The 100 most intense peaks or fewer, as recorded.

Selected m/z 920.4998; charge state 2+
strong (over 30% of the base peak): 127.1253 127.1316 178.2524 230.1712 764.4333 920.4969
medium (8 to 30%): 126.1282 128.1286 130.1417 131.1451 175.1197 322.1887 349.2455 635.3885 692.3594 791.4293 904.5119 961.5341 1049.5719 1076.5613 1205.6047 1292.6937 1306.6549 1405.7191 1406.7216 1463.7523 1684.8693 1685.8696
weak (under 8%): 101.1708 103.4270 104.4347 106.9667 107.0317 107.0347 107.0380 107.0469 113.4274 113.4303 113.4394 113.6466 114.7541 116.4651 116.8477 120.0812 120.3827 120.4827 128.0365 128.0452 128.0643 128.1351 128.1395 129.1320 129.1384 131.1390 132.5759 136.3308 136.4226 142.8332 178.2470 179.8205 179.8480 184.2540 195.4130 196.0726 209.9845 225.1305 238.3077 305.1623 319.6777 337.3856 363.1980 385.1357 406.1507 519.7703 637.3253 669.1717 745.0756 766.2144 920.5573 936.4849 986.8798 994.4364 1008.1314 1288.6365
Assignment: [+229.1629]-FGNGSVLGDETVLFR
Estimated confidence: 99%
Modified residues: a TMT 6/10/11-plex tag on the N-terminus
Theoretical neutral mass: 1838.9730 Da
Mass error: +6.6 ppm
Intensity explained: 58%
Protein match: CO dehydrogenase/acetyl-CoA synthase delta subunit, TIM barrel (Dhaf_2796, B8FXA1)
Position in protein: 66-80
Observed mass: 1838.985 Da
Assignments:
mz,ion
175.12,y1 +R
322.19,y2 +F
635.39,y5 +TVL
764.43,y6 +E
936.48,y8 +GD
1049.57,y9 +L
1292.69,y12 +GSV
1406.72,y13 +N
1463.75,y14 +G
692.36,b5
791.43,b6 +V
904.51,b7 +L
961.53,b8 +G
1076.56,b9 +D
1205.60,b10 +E
1306.65,b11 +T
1405.72,b12 +V
305.16,y2-NH3
1288.64,b11-H2O
349.25,a1
920.50,parent++
120.08,immonium F
230.17,intact tag
126.13,reporter ion
127.13,reporter ion
127.13,reporter ion
128.13,reporter ion
128.14,reporter ion
128.14,reporter ion
129.13,reporter ion
129.14,reporter ion
130.14,reporter ion
131.14,reporter ion
131.15,reporter ion

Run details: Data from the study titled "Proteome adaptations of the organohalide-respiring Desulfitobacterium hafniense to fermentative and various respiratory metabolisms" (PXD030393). Organism of origin: Desulfitobacterium hafniense DCB-2. Recorded for this sample: strain: DCB-2; material: cells; extract: OFF-Gel peptide fraction; fraction: 03. Enzyme: trypsin. Instrument = Orbitrap Fusion Lumos; fragmentation = HCD.